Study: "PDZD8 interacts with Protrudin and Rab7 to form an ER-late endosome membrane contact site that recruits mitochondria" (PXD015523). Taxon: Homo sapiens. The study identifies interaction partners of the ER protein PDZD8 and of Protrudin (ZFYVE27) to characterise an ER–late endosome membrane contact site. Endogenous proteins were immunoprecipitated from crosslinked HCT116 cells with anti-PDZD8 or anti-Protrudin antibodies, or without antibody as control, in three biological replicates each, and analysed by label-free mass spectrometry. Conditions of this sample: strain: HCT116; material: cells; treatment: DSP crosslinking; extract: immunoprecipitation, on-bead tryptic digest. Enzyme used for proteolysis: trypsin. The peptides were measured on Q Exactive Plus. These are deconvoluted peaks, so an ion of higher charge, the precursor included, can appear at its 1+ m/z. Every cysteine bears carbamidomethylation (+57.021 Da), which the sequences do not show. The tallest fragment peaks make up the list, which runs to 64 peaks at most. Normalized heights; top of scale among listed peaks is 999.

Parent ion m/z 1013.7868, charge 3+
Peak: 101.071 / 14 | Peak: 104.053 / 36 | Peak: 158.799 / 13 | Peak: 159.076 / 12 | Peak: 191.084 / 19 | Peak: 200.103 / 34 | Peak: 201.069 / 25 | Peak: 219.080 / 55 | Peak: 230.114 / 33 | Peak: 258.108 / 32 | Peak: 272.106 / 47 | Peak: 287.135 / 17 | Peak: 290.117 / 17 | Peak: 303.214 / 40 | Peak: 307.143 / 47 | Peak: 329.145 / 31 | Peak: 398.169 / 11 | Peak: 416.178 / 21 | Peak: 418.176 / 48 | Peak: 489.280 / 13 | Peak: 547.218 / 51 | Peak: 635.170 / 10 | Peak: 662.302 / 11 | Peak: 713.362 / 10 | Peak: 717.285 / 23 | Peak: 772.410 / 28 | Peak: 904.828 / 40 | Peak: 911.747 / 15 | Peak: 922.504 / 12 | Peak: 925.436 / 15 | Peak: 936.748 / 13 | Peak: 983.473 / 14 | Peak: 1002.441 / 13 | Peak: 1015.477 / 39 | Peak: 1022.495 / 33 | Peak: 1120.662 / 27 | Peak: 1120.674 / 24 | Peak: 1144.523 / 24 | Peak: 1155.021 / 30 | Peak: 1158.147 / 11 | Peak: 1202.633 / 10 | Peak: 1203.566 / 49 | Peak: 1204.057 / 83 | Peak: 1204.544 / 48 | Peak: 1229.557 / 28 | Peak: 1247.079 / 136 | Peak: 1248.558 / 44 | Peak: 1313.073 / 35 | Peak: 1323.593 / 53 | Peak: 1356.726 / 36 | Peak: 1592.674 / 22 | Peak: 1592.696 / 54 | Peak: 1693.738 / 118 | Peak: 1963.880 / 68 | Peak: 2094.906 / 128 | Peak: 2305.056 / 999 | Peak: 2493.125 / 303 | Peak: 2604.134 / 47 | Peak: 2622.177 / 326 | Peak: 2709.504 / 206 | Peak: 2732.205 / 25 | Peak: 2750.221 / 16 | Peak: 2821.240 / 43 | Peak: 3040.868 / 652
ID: MSAQESTPIMNGVTGPDGEDYSPWADRK
Assignment confidence: near certain, 99%
Mods: none; Calculated monoisotopic mass: 3038.3386 Da; Error: -0.0 ppm; Intensity explained: 68%; Residues whose order the peaks leave open: M1-S2, P8-I9, N11-V13, G15-D17, G18-D20, Y21-S22, P23-W24, A25-D26, R27-K28
Identified fragments:
- y2, 303.214
- y4, 489.280
- y6, 772.410
- y8, 1022.495
- y11, 1323.593
- y11(2+), 662.302
- y14, 1592.696
- y15, 1693.738
- y18, 1963.880
- y19, 2094.906
- y21, 2305.056
- y22(2+), 1203.566
- y23, 2493.125
- y23(2+), 1247.079
- y24, 2622.177
- y25, 2750.221
- y26, 2821.240
- b2, 219.080
- b3, 290.117
- b4, 418.176
- b5, 547.218
- y10-H2O, 1248.558
- y21-NH3(2+), 1144.523
- y25-H2O, 2732.205
- b2-H2O, 201.069
- b3-H2O, 272.106
- b7-H2O, 717.285
- b25-H2O, 2604.134
- a2, 191.084
- SA internal, 159.076
- AQ internal, 200.103
- QE-CO internal, 230.114
- QE internal, 258.108
- SAQ internal, 287.135
- AQE internal, 329.145
- SAQE internal, 416.178
- immonium Q, 101.071
- immonium M, 104.053